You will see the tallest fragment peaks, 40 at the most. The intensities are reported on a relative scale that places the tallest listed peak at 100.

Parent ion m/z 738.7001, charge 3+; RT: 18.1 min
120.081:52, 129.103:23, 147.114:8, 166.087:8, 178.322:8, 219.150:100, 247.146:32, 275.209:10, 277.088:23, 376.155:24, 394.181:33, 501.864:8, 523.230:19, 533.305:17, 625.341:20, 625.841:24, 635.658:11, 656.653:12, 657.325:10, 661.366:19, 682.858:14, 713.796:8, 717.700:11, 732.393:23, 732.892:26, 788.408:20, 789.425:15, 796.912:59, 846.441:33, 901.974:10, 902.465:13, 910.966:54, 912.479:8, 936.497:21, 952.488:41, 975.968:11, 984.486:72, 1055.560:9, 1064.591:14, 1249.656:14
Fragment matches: 219.150 a2 | 984.486 y18^2+ | 796.912 y15^2+ | 910.966 y17^2+ | 120.081 imm F | 952.488 y18-64^2+ | 846.441 y16^2+ | 394.181 b3 | 247.146 b2 | 732.892 y14^2+ isotope | 376.155 internal-VM(+15.99)E | 625.841 y12^2+ isotope | 129.103 y1-18 | 277.088 internal-M(+15.99)E | 732.393 y14^2+ | 936.497 y9 | 625.341 y12^2+ | 523.230 b4 | 661.366 y7 | 533.305 y5 | 789.425 y8 | 682.858 y13^2+ | 1064.591 y10 | 902.465 y17-17^2+ | 975.968 y18-17^2+ | 275.209 y2 | 147.114 y1
Rank 1: FVM(+15.99)EVEVDGQKFQGAGSNKK (0.99)
Monoisotopic mass: 2213.0787 Da
Explained intensity: 85%
Protein match: Interleukin enhancer-binding factor 3 (ILF3, Q12906)
Location: 555-574
Order not fixed by the main ion series: F1-V2, G9-Q10, G14-A15, G16-N18

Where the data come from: The origin of the sample is Homo sapiens. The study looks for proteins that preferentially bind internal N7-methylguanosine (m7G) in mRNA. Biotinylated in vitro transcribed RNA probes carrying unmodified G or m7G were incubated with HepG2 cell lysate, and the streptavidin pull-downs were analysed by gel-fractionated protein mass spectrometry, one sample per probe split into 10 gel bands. Experimental condition: strain: HepG2; material: cell lysate; extract: biotinylated RNA probe streptavidin pull-down; fraction: gel band 04. For digestion, trypsin was used. The spectra were recorded on Orbitrap Fusion Lumos.